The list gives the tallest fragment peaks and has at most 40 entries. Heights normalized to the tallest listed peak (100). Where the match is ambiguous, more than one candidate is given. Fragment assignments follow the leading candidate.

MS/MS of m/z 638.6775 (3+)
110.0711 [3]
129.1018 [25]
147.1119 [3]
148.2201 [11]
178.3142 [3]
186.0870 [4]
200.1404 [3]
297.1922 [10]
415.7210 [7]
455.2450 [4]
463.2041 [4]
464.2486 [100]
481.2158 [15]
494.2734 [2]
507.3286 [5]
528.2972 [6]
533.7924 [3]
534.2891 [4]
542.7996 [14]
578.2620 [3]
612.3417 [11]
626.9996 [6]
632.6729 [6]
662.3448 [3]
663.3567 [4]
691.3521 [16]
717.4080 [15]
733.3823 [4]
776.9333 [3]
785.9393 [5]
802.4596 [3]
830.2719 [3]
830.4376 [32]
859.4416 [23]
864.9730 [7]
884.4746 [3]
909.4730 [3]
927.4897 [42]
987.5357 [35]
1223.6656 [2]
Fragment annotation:
y1 +K	147.11
y5	534.29
y6 +Q	662.34
y7 +A	733.38
y8 +P	830.44
y8++	415.72
y9 +P	927.49
y9++	464.25
y10++ +K	528.30
y12 +PA	1223.67
y12++	612.34
y14++ +PL	717.41
y15++ +H	785.94
y17++ +GT	864.97
b2 +GQ	186.09
b5 +GTH	481.22
b6 +P	578.26
b7 +L	691.35
b9 +PA	859.44
b10 +K	987.54
b10++	494.27
b11++ +P	542.80
y1-H2O	129.10
y9-H2O	909.47
y9-H2O++	455.25
y15-H2O++	776.93
b5-H2O	463.20
b11-H2O++	533.79
a7	663.36
precursor-H2O+++	632.67
int. AK	200.14
int. PAK	297.19
int. PLPAK	507.33
Imm-H	110.07
Match: GQGTHPLPAKPPAQAQTSK
Probability correct: 99%
Alternatives: none in contention
Mods: none
Molecular formula: C83H136N26O26
Monoisotopic mass: 1913.0119 Da
Error: -0.6 ppm
Cleavages seen: 12 of 18
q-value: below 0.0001
Species: Rhodotorula toruloides
Observed mass: 1913.011 Da
Order not fixed by the main ion series: G1-Q2, G3-T4, P8-A9, A15-S18

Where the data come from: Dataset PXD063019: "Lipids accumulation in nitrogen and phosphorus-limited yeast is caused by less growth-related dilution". Species listed for the study: Yarrowia lipolytica and Rhodotorula toruloides. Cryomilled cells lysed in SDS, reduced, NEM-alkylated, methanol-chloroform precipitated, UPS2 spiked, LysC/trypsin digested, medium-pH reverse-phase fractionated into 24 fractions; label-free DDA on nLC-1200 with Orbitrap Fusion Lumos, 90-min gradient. Proteins were digested with trypsin. Fragmentation by HCD.